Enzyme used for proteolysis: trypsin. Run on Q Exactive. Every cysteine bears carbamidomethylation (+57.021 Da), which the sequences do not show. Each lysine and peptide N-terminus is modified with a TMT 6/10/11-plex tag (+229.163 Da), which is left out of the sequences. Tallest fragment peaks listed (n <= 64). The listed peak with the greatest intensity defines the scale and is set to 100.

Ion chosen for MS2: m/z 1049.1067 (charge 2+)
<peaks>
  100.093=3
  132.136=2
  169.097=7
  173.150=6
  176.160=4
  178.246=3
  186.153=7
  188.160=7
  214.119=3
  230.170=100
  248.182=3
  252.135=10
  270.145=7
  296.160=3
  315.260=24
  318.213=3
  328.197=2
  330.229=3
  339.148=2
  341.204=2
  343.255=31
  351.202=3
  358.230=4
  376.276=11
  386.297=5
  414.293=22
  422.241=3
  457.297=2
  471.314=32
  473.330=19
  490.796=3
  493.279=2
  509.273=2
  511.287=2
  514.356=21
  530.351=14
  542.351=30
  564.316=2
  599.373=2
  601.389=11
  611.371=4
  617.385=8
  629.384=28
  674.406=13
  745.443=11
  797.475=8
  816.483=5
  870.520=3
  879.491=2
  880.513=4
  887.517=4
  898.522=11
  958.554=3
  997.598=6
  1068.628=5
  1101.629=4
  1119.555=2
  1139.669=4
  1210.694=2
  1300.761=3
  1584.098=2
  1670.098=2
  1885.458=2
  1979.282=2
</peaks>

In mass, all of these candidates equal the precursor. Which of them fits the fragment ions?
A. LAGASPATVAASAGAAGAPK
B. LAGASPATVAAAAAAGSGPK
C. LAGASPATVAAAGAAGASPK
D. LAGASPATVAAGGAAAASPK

It is B, LAGASPATVAAAAAAGSGPK. b and y ions matched in the spectrum: 15 for A, 20 for B, 16 for C and 14 for D.

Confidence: 99%
Ions assigned: {"PA internal": 169.097, "AAA internal": 214.119, "whole tag": 230.170, "PAT-H2O internal": 252.135, "PAT internal": 270.145, "a1+": 315.260, "b1+": 343.255, "y1+": 376.276, "a2+": 386.297, "b2+": 414.293, "b3+": 471.314, "y2+": 473.330, "PATVAA internal": 511.287, "a4+": 514.356, "y3+": 530.351, "b4+": 542.351, "y4-H2O+": 599.373, "a5+": 601.389, "b5-H2O+": 611.371, "y4+": 617.385, "b5+": 629.384, "y5+": 674.406, "y6+": 745.443, "b7+": 797.475, "y7+": 816.483, "b8-H2O+": 880.513, "y8+": 887.517, "b8+": 898.522, "y9+": 958.554, "b9+": 997.598, "b10+": 1068.628, "b11+": 1139.669, "b12+": 1210.694}